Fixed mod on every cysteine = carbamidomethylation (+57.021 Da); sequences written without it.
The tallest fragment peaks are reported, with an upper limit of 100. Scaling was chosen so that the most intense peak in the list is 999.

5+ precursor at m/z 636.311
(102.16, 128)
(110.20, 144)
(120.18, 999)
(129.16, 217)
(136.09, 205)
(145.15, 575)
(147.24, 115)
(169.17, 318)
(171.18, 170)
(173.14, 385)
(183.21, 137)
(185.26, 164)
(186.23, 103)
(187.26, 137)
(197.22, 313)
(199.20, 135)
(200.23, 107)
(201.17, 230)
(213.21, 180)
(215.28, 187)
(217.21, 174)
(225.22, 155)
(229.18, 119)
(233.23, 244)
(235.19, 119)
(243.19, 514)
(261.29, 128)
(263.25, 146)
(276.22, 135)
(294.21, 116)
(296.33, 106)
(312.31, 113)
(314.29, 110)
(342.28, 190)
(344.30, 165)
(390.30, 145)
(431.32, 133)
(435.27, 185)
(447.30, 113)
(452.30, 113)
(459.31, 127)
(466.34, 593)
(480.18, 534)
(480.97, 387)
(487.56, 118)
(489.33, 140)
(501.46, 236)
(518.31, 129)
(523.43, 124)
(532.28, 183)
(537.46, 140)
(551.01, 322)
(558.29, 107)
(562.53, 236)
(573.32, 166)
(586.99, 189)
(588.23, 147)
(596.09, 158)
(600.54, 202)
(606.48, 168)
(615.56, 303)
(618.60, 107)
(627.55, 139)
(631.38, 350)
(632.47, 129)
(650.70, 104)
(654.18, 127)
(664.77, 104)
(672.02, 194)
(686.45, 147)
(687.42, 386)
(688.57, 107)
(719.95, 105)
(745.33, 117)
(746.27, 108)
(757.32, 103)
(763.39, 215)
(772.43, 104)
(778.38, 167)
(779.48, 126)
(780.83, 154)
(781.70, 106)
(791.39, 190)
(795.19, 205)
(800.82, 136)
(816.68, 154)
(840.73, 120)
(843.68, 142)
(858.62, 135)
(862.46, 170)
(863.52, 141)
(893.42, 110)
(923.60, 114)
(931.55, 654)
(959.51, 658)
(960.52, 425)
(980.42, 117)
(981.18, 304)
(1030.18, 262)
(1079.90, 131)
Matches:
- TAFDPVFLEVVDESYRHNVPAGSESHFK | 99%
Chemical formula: C144H209N37O45; Monoisotopic mass: 3176.5203 Da; Share of listed intensity explained: 35%; Backbone bonds with an ion: 16 of 27; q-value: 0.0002; Residues whose order the peaks leave open: T1-A2, F3-D4, L8-E9, D12-E13, S14-V19, G22-E24
Annotation: {"120.18": "Imm-F", "959.51": "y9", "145.15": "a2", "480.18": "y9^2", "960.52": "y9 13C", "687.42": "y18^3", "173.14": "b2", "631.38": "b6", "1030.18": "y18^2", "129.16": "y1-H2O", "136.09": "Imm-Y", "791.39": "y7", "435.27": "b4", "532.28": "b5", "862.46": "y8", "778.38": "b7", "110.20": "Imm-H", "858.62": "y15^2", "276.22": "y2-H2O", "431.32": "y3", "1079.90": "y19^2", "518.31": "y4", "632.47": "b6 13C", "980.42": "y17^2", "294.21": "y2", "147.24": "y1"}

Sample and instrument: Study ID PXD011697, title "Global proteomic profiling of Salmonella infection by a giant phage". The analysed material came from Salmonella phage SPN3US. Recorded for this sample: material: cells; medium: M9CA medium with glucose. Proteolysis: trypsin. Mass spectrometer used: Orbitrap Fusion Lumos. The fragment scans are low resolution (about ±0.5 m/z).